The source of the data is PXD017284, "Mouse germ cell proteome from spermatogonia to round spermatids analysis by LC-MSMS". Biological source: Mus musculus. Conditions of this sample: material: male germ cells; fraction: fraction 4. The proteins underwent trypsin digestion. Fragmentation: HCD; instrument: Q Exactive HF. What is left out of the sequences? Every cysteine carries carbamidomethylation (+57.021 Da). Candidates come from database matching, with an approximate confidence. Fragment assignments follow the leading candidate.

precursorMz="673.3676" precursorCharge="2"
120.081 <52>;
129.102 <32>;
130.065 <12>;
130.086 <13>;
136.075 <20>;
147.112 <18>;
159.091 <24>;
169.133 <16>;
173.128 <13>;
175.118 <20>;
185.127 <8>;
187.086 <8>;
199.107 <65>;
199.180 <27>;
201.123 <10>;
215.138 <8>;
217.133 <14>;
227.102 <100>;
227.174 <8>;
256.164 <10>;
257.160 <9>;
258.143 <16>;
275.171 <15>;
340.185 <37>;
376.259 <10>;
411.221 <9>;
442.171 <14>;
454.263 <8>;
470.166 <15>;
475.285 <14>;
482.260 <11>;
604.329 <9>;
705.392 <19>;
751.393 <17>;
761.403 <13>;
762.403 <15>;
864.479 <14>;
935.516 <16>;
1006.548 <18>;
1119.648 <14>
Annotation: imm. F 120.081 | y1-H2O 129.102 | y1-NH3 130.086 | y1 147.112 | int. SI-CO 173.128 | int. LA 185.127 | a2 199.107 | int. SI 201.123 | b2 227.102 | int. LAA 256.164 | y2-H2O 257.160 | y2-NH3 258.143 | y2 275.171 | b3 340.185 | b4 411.221 | a5 454.263 | y4 475.285 | b5 482.260 | y5 604.329 | y6 751.393 | y7 864.479 | y8 935.516 | y9 1006.548 | y10 1119.648
Suggested sequence: PELAAIFESIQK
How sure: very high, 99%
Formula: C62H100N14O19
Bonds covered: 9 of 11
Protein: Cullin-associated NEDD8-dissociated protein 1 (Cand1, Q6ZQ38)
Position in protein: 1206-1217
Order taken from the database: P1-E2, S9-I10